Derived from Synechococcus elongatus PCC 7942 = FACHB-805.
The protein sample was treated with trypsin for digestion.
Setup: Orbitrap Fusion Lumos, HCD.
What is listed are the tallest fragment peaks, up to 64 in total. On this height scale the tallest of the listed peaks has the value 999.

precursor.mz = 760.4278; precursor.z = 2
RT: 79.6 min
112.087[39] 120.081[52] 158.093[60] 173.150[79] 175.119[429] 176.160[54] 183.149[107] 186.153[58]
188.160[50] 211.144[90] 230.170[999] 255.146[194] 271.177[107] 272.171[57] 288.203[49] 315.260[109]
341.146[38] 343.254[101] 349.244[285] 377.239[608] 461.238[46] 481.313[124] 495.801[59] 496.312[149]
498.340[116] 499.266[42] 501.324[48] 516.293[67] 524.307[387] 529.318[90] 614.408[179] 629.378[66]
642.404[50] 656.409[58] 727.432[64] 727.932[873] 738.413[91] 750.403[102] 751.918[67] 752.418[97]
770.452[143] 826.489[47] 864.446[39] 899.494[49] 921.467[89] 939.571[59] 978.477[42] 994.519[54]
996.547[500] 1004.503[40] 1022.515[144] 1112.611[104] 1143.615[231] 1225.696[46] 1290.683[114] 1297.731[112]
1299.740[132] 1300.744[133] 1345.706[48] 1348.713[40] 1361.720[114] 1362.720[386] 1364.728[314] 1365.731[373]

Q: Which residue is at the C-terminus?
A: Arginine, written R.

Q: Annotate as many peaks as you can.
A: imm(R-NH3) = 112.09 | imm(F) = 120.08 | y1-NH3 = 158.09 | y1 = 175.12 | int(PI-CO) = 183.15 | int(PI) = 211.14 | whole tag = 230.17 | y2-NH3 = 271.18 | y2 = 288.20 | int(PEN) = 341.15 | a1 = 349.24 | b1 = 377.24 | y4-NH3 = 481.31 | a2 = 496.31 | y4 = 498.34 | b2 = 524.31 | y6 = 656.41 | b4 = 750.40 | precursor-NH3^2 = 751.92 | precursor-NH3^2 M+1 = 752.42 | y7 = 770.45 | b5 = 864.45 | y8 = 899.49 | b6 = 921.47 | a7 = 994.52 | y9 = 996.55 | b7-H2O = 1004.50 | b7 = 1022.52 | y10 = 1143.62

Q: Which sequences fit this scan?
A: {"[+229.1629]-FFPENGTPILR": "99%"}

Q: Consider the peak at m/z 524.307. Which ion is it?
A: The ion at m/z 524.307 is b2, corresponding to the first 2 residues (FF), charge 1+.

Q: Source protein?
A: Uncharacterized protein (Synpcc7942_2483, Q31KA6), residues 199 to 209 (shared; other genes: 2).